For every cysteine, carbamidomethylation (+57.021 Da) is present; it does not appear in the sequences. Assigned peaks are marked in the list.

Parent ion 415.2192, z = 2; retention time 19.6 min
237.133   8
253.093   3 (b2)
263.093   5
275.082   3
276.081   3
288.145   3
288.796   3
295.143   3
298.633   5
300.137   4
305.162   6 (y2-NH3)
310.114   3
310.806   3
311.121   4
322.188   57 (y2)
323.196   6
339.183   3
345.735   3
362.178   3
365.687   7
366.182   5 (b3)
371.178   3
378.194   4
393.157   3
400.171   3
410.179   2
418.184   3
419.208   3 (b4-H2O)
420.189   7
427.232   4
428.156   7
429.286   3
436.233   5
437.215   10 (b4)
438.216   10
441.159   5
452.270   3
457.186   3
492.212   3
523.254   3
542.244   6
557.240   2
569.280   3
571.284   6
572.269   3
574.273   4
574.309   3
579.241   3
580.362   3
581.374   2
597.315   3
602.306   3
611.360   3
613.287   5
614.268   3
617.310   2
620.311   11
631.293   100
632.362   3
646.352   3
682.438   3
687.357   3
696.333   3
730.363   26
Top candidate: DHLAAFR (probable, 85%); else another sequence or form (outside chance, 15%)
Molecular formula: C37H56N12O10; Calculated monoisotopic mass: 828.4242 Da; Precursor mass error: -0.5 ppm; Cleavages seen: 4 of 6; From protein: Conjugal transfer protein TraI (B7Z12_00740, A0A258DEH5)

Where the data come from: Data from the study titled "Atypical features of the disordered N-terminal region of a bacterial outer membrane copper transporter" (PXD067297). Organism: Caulobacter vibrioides NA1000. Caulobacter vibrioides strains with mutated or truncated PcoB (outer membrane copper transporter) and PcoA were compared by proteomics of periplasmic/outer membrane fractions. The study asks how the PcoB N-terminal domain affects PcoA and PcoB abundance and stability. Proteolysis: trypsin. The mass spectrometer was timsTOF Pro.